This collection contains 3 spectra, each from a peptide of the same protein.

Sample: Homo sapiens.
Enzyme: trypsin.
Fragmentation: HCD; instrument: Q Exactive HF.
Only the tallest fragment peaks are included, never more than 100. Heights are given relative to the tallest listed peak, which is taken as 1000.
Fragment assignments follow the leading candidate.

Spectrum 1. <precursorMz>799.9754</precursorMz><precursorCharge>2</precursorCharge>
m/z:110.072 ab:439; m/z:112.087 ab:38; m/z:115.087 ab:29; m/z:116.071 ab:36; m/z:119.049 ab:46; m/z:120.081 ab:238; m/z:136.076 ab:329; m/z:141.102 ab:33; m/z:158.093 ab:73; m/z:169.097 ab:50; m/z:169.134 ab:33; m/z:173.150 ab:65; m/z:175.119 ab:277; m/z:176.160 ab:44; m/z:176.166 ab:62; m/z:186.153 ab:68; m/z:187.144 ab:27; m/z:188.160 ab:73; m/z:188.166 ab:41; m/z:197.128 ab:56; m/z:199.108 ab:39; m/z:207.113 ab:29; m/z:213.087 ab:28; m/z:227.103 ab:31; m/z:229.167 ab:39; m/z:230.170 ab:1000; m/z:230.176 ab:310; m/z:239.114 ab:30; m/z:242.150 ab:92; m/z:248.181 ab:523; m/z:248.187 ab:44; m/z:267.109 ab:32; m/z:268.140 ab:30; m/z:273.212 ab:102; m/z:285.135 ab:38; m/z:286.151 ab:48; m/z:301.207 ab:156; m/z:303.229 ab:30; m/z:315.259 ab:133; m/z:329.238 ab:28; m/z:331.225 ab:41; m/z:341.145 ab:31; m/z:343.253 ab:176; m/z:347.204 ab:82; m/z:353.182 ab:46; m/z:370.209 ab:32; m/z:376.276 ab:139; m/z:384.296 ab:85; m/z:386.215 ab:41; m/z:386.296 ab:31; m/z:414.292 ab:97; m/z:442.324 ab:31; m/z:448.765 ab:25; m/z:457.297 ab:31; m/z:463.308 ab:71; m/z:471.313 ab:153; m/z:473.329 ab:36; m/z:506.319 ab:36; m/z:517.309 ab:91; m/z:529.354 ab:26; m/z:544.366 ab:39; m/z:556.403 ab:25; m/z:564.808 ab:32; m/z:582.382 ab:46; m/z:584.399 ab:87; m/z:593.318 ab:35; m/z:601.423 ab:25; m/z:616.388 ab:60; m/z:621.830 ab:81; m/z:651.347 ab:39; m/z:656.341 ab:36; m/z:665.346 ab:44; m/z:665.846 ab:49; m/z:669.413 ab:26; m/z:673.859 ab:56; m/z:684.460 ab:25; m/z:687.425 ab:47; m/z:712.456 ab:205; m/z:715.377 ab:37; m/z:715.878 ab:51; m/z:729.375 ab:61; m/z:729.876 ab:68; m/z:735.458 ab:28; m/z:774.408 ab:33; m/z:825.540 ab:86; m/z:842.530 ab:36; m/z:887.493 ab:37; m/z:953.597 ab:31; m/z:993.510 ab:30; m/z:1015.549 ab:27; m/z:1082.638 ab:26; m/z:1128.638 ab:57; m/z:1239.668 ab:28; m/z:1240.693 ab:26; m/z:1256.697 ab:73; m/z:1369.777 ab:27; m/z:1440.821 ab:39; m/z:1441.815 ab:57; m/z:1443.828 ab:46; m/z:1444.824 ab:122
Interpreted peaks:
175.119 y1+ +R
517.309 y4+ +TLQ
774.408 y6+ +QE
887.493 y7+ +I
1015.549 y8+ +Q
1128.638 y9+ +L
1256.697 y10+ +Q
343.253 b1+ +[+229.1629]-I
471.313 b2+ +Q
584.399 b3+ +L
712.456 b4+ +Q
825.540 b5+ +I
953.597 b6+ +Q
1082.638 b7+ +E
158.093 y1-NH3+
286.151 y2-NH3+
1239.668 y10-NH3+
315.259 a1+
556.403 a3+
684.460 a4+
370.209 int(QLQ)
112.087 imm(R-NH3)
230.170 tag ion
Best match: [+229.1629]-IQLQIQETLQR (prob. 0.99)

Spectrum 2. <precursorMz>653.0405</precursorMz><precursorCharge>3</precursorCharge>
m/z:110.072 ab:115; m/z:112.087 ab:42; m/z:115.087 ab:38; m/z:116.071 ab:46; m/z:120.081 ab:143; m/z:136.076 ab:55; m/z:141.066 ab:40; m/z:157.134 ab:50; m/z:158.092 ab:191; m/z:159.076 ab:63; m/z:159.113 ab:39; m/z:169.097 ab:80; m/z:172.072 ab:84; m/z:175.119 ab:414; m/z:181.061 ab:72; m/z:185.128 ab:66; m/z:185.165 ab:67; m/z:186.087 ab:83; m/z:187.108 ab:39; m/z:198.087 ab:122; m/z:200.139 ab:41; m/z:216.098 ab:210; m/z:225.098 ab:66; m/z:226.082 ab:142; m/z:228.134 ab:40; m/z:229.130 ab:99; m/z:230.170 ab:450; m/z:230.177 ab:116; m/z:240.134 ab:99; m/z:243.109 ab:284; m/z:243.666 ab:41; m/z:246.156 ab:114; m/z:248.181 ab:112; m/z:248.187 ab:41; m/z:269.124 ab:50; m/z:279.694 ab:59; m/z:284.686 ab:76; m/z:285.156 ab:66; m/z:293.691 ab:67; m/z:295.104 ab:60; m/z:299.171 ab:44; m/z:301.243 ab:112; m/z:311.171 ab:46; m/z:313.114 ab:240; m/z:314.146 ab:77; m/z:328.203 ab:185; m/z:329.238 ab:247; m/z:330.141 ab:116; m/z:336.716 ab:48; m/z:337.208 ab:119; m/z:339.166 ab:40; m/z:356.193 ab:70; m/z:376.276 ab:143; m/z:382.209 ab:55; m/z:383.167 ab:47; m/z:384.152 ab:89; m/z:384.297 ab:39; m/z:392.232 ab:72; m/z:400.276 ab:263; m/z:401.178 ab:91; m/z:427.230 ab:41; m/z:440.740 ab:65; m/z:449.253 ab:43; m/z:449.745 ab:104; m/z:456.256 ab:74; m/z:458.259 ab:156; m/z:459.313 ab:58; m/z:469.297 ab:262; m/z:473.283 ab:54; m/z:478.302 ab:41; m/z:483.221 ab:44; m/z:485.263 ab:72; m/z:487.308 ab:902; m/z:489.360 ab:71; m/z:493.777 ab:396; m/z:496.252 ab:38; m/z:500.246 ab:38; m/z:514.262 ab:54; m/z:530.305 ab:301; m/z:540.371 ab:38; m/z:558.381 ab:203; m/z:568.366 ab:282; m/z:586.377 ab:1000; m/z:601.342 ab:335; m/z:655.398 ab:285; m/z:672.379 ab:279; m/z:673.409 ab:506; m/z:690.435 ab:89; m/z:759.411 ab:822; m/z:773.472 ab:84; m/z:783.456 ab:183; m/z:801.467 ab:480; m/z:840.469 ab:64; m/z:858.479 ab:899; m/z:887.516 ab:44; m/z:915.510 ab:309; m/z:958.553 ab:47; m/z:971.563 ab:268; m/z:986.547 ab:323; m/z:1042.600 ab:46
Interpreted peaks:
175.119 y1+ +R
246.156 y2+ +A
473.283 y4+ +NI
530.305 y5+ +G
601.342 y6+ +A
672.379 y7+ +A
759.411 y8+ +S
858.479 y9+ +V
971.563 y10+ +I
1042.600 y11+ +A
329.238 b1+ +[+229.1629]-V
400.276 b2+ +A
487.308 b3+ +S
586.377 b4+ +V
673.409 b5+ +S
801.467 b6+ +Q
915.510 b7+ +N
986.547 b8+ +A
158.092 y1-NH3+
229.130 y2-NH3+
456.256 y4-NH3+
840.469 y9-H2O+
469.297 b3-H2O+
568.366 b4-H2O+
655.398 b5-H2O+
783.456 b6-H2O+
301.243 a1+
459.313 a3+
558.381 a4+
773.472 a6+
887.516 a7+
958.553 a8+
141.066 int(AS-H2O)
157.134 int(AI-CO)
159.076 int(AS)
159.113 int(SV-CO)
169.097 int(SV-H2O)
172.072 int(GN)
185.128 int(AI)
186.087 int(NA)
187.108 int(SV)
198.087 int(SQ-H2O)
200.139 int(NI-CO)
216.098 int(SQ)
228.134 int(NI)
243.109 int(QN)
285.156 int(GNI)
299.171 int(NAI)
314.146 int(QNA)
330.141 int(SQN)
356.193 int(AGNI)
401.178 int(SQNA)
427.230 int(QNAI)
112.087 imm(R-NH3)
230.170 tag ion
Best match: [+229.1629]-VASVSQNAIVSAAGNIAR (prob. 0.99)

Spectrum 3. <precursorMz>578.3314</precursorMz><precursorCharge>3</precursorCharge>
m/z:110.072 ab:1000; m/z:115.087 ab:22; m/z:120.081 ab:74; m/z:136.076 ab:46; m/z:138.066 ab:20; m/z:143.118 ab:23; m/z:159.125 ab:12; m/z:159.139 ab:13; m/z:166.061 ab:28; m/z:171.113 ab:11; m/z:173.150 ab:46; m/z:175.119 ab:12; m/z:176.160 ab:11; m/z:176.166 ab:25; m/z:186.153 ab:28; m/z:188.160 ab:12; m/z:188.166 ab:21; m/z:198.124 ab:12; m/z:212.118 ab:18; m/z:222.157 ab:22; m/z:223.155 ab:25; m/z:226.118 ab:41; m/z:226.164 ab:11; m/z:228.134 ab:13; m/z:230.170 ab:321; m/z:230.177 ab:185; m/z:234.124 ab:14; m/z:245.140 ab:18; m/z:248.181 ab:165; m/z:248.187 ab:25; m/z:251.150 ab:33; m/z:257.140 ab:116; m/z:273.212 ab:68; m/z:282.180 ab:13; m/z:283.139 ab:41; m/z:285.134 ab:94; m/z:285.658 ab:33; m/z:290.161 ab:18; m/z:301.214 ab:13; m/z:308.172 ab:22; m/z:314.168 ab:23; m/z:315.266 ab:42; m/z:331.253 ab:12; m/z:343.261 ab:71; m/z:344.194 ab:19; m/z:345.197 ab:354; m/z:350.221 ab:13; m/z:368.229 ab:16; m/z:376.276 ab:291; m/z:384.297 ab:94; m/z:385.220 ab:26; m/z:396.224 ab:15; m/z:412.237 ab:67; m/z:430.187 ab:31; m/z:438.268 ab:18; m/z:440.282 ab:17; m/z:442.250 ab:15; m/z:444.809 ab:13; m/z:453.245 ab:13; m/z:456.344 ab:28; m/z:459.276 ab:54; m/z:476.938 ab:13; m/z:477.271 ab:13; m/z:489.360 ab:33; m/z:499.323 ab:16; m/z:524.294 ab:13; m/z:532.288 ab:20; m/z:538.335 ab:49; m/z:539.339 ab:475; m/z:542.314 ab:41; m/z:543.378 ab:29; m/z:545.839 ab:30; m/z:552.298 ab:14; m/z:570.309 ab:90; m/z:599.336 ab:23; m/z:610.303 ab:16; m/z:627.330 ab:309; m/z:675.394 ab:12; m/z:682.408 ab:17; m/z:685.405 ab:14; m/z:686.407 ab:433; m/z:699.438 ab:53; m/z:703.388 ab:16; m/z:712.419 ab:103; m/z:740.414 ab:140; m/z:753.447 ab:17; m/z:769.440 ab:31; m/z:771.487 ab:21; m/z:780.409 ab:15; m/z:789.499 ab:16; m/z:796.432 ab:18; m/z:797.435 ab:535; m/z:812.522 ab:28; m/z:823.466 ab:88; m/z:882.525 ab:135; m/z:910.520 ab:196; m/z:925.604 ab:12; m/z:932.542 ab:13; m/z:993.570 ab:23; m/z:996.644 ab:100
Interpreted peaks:
376.276 y1+ +K[+229.1629]
539.339 y2+ +Y
686.407 y3+ +F
823.466 y4+ +H
412.237 y4++
993.570 y6+ +GL
345.197 b1+ +[+229.1629]-D
442.250 b2+ +P
570.309 b3+ +Q
627.330 b4+ +G
740.414 b5+ +L
797.435 b6+ +G
910.520 b7+ +L
524.294 b8++ +H
552.298 b3-H2O+
610.303 b4-NH3+
780.409 b6-NH3+
542.314 a3+
599.336 a4+
712.419 a5+
769.440 a6+
882.525 a7+
143.118 int(GL-CO)
171.113 int(GL)
198.124 int(PQ-CO)
223.155 int(LH-CO)
226.118 int(PQ)
228.134 int(GLG)
251.150 int(LH)
257.140 int(HF-CO)
283.139 int(PQG)
285.134 int(HF)
308.172 int(GLH)
396.224 int(PQGL)
453.245 int(PQGLG)
110.072 imm(H)
120.081 imm(F)
136.076 imm(Y)
230.170 tag ion
Best match: [+229.1629]-DPQGLGLHFYK[+229.1629] (prob. 0.99)

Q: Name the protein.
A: Nuclear pore complex protein Nup155 (NUP155, O75694).

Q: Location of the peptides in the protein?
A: VASVSQNAIVSAAGNIAR (315-332), DPQGLGLHFYK (941-951), IQLQIQETLQR (1153-1163).

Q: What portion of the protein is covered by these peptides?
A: 40 of 1391 residues; coverage 3%.